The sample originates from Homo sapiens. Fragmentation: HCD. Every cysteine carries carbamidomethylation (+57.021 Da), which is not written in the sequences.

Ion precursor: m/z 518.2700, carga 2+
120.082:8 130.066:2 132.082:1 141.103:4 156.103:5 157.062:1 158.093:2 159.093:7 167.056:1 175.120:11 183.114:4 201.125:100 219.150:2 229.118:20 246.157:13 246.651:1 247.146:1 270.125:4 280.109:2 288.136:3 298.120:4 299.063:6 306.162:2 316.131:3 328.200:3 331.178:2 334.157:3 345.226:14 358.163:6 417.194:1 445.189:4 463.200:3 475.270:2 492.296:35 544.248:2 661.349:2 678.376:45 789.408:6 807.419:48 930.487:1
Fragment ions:
y1: 175.120
y2: 246.157
y3: 345.226
y4: 492.296
y4^2: 246.651
y5: 678.376
y6: 807.419
b2: 229.118
b3: 358.163
b4: 544.248
y1-NH3: 158.093
y3-NH3: 328.200
y4-NH3: 475.270
y5-NH3: 661.349
y5-NH3^2: 331.178
y6-H2O: 789.408
a2: 201.125
internal-FV-CO: 219.150
internal-FV: 247.146
internal-EW-CO: 288.136
internal-EW-H2O: 298.120
internal-WF-CO: 306.162
internal-EW: 316.131
internal-WF: 334.157
internal-EWF-H2O: 445.189
internal-EWF: 463.200
imm. F: 120.082
imm. W: 159.093
Suggested sequence: DIEWFVAR
Confidence: 99%
Calculated mass: 1034.5185 Da
Precursor mass error: +6.7 ppm
Matched intensity: 91%
Bonds covered: 6 of 7
Protein: Epidermal growth factor receptor kinase substrate 8-like protein 2 (EPS8L2, Q9H6S3)
Location: 265-272
Species: Homo sapiens
Order taken from the database: D1-I2